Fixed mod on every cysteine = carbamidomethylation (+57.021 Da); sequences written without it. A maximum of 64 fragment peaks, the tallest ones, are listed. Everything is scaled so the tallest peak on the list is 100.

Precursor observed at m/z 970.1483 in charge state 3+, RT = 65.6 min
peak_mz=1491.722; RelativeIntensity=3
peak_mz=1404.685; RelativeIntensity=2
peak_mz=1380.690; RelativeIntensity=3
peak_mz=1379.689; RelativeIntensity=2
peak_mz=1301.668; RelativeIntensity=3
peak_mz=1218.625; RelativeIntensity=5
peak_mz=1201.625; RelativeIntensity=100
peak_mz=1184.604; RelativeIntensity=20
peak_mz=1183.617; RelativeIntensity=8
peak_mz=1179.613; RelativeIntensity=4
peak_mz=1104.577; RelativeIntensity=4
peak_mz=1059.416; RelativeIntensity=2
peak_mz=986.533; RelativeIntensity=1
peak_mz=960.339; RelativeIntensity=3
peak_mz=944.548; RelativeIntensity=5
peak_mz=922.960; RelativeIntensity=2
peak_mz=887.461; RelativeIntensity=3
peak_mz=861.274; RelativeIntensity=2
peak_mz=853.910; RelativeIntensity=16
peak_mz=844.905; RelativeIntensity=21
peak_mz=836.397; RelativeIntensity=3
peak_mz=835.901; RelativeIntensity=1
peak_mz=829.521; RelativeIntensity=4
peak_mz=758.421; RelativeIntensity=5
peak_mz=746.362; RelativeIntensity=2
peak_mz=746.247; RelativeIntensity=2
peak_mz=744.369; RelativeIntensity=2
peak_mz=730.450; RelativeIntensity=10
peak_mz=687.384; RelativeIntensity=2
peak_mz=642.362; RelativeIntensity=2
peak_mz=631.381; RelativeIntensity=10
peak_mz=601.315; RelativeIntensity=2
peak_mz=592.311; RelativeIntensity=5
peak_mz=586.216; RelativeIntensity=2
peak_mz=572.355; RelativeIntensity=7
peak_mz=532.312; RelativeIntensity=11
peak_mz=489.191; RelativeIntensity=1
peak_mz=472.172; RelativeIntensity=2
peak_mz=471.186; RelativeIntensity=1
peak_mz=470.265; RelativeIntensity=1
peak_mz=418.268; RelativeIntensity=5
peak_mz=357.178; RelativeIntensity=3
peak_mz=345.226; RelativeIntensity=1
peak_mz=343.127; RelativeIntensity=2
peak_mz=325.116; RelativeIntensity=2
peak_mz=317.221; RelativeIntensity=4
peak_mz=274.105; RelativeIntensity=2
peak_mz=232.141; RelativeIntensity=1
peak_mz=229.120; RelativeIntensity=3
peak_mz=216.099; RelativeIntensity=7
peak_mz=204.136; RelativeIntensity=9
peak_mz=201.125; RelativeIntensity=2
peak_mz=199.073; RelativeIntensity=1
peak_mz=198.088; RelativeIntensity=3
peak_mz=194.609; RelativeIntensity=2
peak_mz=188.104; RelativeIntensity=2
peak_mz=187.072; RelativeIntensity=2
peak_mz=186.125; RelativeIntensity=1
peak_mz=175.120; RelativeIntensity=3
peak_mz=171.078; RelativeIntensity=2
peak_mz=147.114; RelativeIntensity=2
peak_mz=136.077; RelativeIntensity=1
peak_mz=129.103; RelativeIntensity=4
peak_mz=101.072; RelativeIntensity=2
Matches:
  [+43.0058]-VANVAKFLCRQSSGENCDVVVNTLGK (90%)
PTMs: carbamylation on the N-terminus | Formula: C121H202N38O41S2 | Theoretical neutral mass: 2907.4331 Da | Mass error: -3.4 ppm | Share of listed intensity explained: 36% | Protein's organism: Homo sapiens | Neutral mass: 2907.423 Da
Assigned peaks:
m/z 101.07: immonium Q
m/z 129.10: y1-H2O
m/z 147.11: y1
m/z 186.13: a2
m/z 201.13: y4-NH3²⁺
m/z 204.14: y2
m/z 274.11: internal SGE
m/z 317.22: y3
m/z 418.27: y4
m/z 532.31: y5
m/z 631.38: y6
m/z 730.45: y7
m/z 746.36: y14²⁺
m/z 829.52: y8
m/z 844.91: y16-H2O²⁺
m/z 853.91: y16²⁺
m/z 922.96: y17-H2O²⁺
m/z 944.55: y9
m/z 1104.58: y10
m/z 1218.63: y11
m/z 1404.69: y13
m/z 1491.72: y14

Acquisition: The material is from Homo sapiens. Sample conditions: material: saliva; clinical group: healthy; fraction: 1. Which fragmentation method? HCD.